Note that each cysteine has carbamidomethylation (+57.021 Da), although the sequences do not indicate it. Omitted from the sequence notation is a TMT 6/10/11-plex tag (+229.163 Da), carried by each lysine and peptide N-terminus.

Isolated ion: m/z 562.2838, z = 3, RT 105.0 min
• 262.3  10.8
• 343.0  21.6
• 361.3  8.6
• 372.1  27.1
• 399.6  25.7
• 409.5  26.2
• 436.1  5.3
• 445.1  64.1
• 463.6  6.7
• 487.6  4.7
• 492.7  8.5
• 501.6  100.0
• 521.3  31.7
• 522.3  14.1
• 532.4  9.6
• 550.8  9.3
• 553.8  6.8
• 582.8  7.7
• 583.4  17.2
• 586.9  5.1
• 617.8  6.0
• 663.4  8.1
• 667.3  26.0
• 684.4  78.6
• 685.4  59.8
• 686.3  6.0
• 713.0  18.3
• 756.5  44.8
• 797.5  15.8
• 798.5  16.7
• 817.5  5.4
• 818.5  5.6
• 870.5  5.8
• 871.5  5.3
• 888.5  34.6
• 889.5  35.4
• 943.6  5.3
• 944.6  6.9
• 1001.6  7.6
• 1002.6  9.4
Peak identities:
262.3	y(2)
343.0	y(5)^2
361.3	y(3)
399.6	y(6)^2
409.5	b(6)^2
445.1	b(7)^2
463.6	y(8)^2
501.6	b(8)^2
521.3	y(4)
522.3	y(4) isotope
532.4	b(3)
582.8	b(9)^2
667.3	y(5)-17
684.4	y(5)
797.5	y(6)
817.5	b(6)
870.5	b(7)-18
888.5	b(7)
1001.6	b(8)
Assignment: CAALDGAIYCVSR - 99%
Modifications: only the fixed ones
Mass error: +1.2 ppm
Cleavages seen: 8 of 12
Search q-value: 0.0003
Observed mass: 1683.830 Da
Residues whose order the peaks leave open: C1-A3, L4-D5, S12-R13

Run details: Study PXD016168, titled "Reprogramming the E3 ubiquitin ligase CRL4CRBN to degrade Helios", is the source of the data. Source species: Homo sapiens. Experimental condition: run type: fraction series; strain: Jurkat; material: cells; health: T-cell acute lymphoblastic leukemia cell line; time: 4 hours; tmt channels: vehicle (DMSO) x3, ALV1 1 µM, ALV2 1 µM; fraction: 13. Protease used: trypsin. Measured on Orbitrap Fusion Lumos (CID). Fragment tolerance: 0.5 m/z.